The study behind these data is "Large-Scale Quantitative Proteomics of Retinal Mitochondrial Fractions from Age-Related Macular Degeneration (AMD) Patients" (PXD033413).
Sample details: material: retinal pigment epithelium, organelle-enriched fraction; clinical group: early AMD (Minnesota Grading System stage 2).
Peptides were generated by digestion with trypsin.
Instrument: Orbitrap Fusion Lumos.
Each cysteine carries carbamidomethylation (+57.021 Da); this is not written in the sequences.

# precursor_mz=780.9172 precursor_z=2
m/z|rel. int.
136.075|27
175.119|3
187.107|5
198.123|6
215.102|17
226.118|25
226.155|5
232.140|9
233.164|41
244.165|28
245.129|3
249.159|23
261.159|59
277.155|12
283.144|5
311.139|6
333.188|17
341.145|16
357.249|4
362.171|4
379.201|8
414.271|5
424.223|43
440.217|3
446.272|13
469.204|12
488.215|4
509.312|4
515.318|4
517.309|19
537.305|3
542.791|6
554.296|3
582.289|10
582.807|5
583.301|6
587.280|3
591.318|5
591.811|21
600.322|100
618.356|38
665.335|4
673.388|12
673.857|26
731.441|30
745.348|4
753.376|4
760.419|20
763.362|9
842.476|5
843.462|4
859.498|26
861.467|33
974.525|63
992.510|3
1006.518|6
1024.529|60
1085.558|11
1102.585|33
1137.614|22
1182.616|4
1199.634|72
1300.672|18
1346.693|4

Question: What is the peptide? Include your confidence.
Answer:
1) LFYIYTSGTTGLPK (prob. 0.99)

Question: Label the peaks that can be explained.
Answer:
136.075	imm Y
226.155	y2-H2O
233.164	a2
244.165	y2
261.159	b2
357.249	y3
414.271	y4
424.223	b3
440.217	YIY internal
509.312	a4
515.318	y5
537.305	b4
673.388	y7
760.419	y8
843.462	y9-H2O
861.467	y9
1006.518	y10-H2O
1024.529	y10
1137.614	y11
1300.672	y12
Likely co-fragmented peptide: VDFPQDQLTALTGR/2 at m/z 780.90, with y1 175.119, b2 215.102, y2 232.140, y3 333.188, b3 362.171, y4 446.272, y5 517.309, b5 587.280, y6 618.356, y7 731.441, y8 859.498, y9 974.525, y10 1102.585, y11 1199.634